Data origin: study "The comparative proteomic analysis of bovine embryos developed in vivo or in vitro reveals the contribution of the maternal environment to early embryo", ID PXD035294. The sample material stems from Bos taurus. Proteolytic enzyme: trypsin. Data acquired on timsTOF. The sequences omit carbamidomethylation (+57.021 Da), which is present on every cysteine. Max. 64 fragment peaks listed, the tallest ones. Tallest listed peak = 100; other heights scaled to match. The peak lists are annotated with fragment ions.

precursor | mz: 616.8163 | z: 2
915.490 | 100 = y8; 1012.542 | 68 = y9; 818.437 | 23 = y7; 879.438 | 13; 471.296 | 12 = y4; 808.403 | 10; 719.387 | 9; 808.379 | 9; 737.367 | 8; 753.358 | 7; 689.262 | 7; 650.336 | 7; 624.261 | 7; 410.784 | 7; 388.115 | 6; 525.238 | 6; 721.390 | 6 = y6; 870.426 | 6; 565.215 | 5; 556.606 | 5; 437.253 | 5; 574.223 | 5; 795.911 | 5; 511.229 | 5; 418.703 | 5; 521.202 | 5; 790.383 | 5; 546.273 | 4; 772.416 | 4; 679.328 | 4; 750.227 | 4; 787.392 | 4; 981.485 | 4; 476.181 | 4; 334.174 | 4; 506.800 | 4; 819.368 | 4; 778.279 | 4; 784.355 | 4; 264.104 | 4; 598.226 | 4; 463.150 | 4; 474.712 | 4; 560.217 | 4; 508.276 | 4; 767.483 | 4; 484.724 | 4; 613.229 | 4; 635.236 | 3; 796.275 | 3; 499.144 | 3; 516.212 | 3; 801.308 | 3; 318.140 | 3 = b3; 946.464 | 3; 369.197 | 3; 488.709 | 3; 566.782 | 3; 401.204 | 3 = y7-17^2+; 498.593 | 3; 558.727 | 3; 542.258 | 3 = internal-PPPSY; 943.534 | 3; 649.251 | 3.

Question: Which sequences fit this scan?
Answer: YGPPPSYPNLK - 99%

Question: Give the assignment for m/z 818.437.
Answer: m/z 818.437: y7, the last 7 residues (PSYPNLK), charge 1+.

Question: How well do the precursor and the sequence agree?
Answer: The calculated m/z comes out at 616.8191, for an error of -4.6 ppm.

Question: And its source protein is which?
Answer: SF3B2 protein (SF3B2, A4FV01), residues 640 to 650.